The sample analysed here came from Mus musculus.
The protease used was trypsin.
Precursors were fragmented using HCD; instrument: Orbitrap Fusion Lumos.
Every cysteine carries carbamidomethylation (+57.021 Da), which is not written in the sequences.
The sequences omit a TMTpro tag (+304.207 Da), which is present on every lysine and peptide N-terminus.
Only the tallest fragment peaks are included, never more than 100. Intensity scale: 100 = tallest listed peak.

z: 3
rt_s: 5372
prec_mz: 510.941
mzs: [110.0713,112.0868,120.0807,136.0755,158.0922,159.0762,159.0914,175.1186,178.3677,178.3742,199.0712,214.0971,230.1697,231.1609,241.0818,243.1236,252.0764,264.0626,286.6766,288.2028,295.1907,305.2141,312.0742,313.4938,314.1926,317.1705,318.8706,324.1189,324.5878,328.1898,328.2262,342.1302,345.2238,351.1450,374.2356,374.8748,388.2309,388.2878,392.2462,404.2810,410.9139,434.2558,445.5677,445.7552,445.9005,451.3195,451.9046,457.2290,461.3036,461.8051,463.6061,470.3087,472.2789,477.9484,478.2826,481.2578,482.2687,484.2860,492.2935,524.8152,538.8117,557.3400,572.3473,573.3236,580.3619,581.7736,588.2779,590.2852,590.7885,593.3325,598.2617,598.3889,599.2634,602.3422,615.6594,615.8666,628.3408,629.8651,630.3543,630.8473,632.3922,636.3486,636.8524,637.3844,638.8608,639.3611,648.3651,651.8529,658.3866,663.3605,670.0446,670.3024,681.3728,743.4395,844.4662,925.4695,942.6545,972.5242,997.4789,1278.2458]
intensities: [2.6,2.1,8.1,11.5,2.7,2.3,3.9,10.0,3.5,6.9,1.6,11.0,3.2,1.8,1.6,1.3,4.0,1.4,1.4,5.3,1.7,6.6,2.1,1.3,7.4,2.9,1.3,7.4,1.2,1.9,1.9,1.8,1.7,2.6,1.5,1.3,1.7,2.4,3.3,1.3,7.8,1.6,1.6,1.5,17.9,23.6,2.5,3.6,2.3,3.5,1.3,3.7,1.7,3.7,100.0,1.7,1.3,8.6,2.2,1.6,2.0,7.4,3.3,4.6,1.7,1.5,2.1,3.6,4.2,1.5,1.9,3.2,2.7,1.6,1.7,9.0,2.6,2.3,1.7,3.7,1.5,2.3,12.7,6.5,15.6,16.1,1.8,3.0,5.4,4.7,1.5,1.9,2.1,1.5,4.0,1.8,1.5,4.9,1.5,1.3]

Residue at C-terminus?
Residue: arginine (R).

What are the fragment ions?
| m/z | ion |
|---|---|
| 478.2826 | p-98^3 |
| 175.1186 | y1 |
| 557.3400 | y5-98 |
| 305.2141 | cleaved tag |
| 658.3866 | y6-98 |
| 288.2028 | y2 |
| 972.5242 | y8-98 |
| 573.3236 | b7-98^2 |
| 844.4662 | y7-98 |
| 159.0914 | immonium W |
| 470.3087 | y4-98 |
| 572.3473 | b2-17 |
| 158.0922 | y1-17 |
| 629.8651 | b8-98^2 |
| 112.0868 | immonium R-17 |
| 538.8117 | b6^2 |
| 231.1609 | b1^2 |
| 295.1907 | b2^2 |
| 388.2309 | b3^2 |
| 286.6766 | b2-17^2 |
| 482.2687 | b5^2 |

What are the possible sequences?
RQWTSLS(ph)LR
Assignment confidence: firm